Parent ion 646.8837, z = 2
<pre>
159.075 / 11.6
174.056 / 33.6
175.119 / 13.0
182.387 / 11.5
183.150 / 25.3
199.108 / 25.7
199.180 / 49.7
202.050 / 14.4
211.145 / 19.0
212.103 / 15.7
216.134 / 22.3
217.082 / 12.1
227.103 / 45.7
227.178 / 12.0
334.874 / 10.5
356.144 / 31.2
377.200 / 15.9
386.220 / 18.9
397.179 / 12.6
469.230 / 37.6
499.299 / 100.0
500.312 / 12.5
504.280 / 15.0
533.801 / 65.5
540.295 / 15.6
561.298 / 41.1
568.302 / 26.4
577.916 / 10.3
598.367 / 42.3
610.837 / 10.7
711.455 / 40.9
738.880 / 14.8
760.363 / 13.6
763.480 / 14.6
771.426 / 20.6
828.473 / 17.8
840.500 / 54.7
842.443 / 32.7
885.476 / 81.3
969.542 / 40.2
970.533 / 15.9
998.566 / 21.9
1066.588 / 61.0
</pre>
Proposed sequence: IIPEELVPVQR (prob. 0.75); LIPEELVPVQR (prob. 0.20)
Peak annotations under the best match:
m/z 175.119: y1
m/z 199.180: a2
m/z 227.178: b2
m/z 356.144: internal PEE
m/z 469.230: internal IPEE
m/z 499.299: y4
m/z 533.801: y9^2
m/z 568.302: internal PEELV
m/z 598.367: y5
m/z 711.455: y6
m/z 840.500: y7
m/z 969.542: y8
m/z 1066.588: y9

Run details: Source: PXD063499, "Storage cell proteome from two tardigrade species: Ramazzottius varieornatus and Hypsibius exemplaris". Species in the dataset: Ramazzottius varieornatus and Hypsibius exemplaris. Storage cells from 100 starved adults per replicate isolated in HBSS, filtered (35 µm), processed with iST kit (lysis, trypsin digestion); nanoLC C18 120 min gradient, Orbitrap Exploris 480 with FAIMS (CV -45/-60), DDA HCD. Proteins were proteolysed with trypsin. Fragment spectra were generated by HCD and measured on Orbitrap Exploris 480.